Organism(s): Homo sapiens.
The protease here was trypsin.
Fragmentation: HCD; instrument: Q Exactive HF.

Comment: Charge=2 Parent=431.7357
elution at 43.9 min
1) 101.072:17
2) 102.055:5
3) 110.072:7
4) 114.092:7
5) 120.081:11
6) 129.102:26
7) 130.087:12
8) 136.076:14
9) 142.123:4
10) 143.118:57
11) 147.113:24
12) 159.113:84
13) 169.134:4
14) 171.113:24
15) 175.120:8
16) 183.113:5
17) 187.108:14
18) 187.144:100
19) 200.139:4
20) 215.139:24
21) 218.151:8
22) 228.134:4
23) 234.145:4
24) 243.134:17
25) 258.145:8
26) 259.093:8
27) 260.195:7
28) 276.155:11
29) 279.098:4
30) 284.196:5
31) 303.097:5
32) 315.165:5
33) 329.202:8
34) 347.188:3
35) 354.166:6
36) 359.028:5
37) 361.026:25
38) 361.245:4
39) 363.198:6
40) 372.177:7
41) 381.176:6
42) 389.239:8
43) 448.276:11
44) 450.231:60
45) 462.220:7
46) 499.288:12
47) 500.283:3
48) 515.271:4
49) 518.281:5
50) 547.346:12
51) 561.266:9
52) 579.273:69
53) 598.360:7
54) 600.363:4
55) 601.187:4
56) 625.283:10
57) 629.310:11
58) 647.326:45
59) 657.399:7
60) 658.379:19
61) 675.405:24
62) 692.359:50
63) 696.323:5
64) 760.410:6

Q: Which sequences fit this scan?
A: {"GLLESSTR": "very likely", "TIEELEK at M+1": "long shot"}
More than one sequence is compatible with the scan.

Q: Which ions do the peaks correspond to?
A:
- Imm-E, 102.055
- a2, 143.118
- b2, 171.113
- y1, 175.120
- b3, 284.196
- y3, 363.198
- y4, 450.231
- y5-H2O, 561.266
- y5, 579.273
- y6, 692.359
Apparently also in the isolation window: SVQVSTLK (2+, m/z 431.26): y1 147.113, b2 187.108, y2 260.195, b3 315.165, y3 361.245, y4 448.276, y5 547.346, y6 675.405